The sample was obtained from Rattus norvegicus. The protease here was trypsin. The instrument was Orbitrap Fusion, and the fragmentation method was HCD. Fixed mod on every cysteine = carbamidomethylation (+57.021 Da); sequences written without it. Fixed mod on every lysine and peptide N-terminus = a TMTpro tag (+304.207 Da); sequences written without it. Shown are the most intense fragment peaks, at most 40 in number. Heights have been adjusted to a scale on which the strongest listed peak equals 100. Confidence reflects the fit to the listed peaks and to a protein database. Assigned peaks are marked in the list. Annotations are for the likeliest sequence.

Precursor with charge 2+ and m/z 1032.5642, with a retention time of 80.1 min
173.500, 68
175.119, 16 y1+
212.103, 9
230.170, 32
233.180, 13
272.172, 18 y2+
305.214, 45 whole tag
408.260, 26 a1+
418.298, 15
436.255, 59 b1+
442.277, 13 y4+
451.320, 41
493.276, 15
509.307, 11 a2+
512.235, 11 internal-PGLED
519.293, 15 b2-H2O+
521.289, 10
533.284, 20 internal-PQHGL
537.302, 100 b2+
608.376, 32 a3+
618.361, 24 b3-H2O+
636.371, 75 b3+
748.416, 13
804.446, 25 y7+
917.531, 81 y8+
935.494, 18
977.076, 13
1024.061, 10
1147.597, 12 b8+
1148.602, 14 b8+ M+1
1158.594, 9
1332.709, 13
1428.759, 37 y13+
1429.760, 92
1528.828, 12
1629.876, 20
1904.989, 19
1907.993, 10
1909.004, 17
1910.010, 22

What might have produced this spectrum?
MTVPGLEDLPQHGLPR
Assignment confidence: 0.99
Could also be: n/a

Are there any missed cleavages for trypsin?
No, none.